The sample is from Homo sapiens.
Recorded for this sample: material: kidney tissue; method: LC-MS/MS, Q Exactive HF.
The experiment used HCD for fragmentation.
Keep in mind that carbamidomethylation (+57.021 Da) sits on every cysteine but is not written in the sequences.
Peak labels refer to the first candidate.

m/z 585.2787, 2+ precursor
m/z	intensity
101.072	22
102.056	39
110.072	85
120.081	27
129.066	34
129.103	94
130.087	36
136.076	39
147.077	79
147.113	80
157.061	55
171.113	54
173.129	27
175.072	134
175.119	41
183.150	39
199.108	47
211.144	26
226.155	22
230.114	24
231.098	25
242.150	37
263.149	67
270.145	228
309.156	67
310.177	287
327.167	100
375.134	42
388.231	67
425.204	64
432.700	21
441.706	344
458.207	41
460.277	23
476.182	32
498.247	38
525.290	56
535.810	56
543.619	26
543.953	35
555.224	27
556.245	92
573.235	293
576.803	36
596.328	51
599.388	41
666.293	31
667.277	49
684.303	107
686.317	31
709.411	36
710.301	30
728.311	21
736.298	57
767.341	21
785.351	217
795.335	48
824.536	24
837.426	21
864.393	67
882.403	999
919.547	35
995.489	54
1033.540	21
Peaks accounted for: {"101.072": "imm. Q", "129.103": "y_1-H2O", "130.087": "y_1-NH3", "136.076": "imm. Y", "147.077": "a_2", "147.113": "y_1", "157.061": "b_2-H2O", "171.113": "internal-PT-CO", "175.072": "b_2", "183.150": "internal-LP-CO", "199.108": "internal-PT", "211.144": "internal-LP", "230.114": "internal-TQ", "270.145": "b_3-H2O", "309.156": "internal-PTQ-H2O", "310.177": "y_2", "327.167": "internal-PTQ", "375.134": "internal-QMD", "425.204": "y_3", "432.700": "y_7-H2O 2+", "441.706": "y_7 2+", "458.207": "internal-PTQM", "476.182": "internal-TQMD", "498.247": "y_8 2+", "556.245": "y_4", "573.235": "internal-PTQMD", "666.293": "y_5-H2O", "667.277": "y_5-NH3", "684.303": "y_5", "736.298": "internal-PTQMDY", "767.341": "y_6-H2O", "785.351": "y_6", "864.393": "y_7-H2O", "882.403": "y_7", "995.489": "y_8"}
Proposed peptides:
1) SSLPTQMDYK | 99%
Molecular formula: C50H80N12O18S
Error: -0.5 ppm
Explained intensity: 78%
From protein: Signal peptidase complex subunit 1 (SPCS1, Q9Y6A9)
Position in protein: 73-82
Precursor neutral mass: 1168.543 Da